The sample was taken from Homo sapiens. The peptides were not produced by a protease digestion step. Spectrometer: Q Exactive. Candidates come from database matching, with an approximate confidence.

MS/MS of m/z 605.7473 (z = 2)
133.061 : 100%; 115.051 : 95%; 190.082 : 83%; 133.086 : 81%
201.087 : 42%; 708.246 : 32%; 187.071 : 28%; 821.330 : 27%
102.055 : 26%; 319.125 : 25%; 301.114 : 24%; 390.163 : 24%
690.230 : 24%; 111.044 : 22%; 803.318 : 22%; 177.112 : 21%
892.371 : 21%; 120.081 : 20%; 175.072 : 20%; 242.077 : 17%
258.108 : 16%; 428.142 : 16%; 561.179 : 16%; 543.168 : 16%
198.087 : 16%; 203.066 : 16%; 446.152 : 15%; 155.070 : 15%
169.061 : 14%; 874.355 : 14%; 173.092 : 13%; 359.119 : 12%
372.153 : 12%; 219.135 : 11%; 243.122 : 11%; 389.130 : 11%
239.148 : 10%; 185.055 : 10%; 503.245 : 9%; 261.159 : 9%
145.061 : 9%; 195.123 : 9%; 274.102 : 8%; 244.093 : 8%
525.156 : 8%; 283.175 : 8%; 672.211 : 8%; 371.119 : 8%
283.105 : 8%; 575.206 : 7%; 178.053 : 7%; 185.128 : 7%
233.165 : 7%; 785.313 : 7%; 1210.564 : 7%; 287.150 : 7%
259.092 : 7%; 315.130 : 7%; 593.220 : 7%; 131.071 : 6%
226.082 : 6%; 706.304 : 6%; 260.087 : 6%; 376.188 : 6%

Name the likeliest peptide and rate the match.
DSGEGDFLAEGGG (99%)

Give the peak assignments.
imm(E) 102.06, y2-H2O 115.05, imm(F) 120.08, y2 133.06, int. SG 145.06, int. GE-H2O 169.06, int. AE-CO 173.09, a2 175.07, b2-H2O 185.06, int. LA 185.13, int. GE 187.07, y3 190.08, int. AE 201.09, b2 203.07, int. GEG-H2O 226.08, int. FL-CO 233.17, b3-H2O 242.08, int. GEG 244.09, int. AEG 258.11, b3 260.09, int. FL 261.16, int. SGE 274.10, y4-H2O 301.11, int. AEGG 315.13, y4 319.13, int. GEGD 359.12, b4-H2O 371.12, y5-H2O 372.15, int. DFL 376.19, b4 389.13, y5 390.16, b5-H2O 428.14, b5 446.15, y6 503.25, b6-H2O 543.17, b6 561.18, b7-H2O 690.23, b7 708.25, b8-H2O 803.32, b8 821.33, b9-H2O 874.36, b9 892.37

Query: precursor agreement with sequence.
We calculate m/z 605.7466, so the error is +1.2 ppm.

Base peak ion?
Ion: y2. m/z: 133.061. Corresponds to the last 2 residues (GG), charge 1+.

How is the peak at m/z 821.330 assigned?
m/z 821.330 represents b8, namely the first 8 residues (DSGEGDFL), charge 1+.

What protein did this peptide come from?
Fibrinogen alpha chain (FGA, P02671), residues 21 to 33.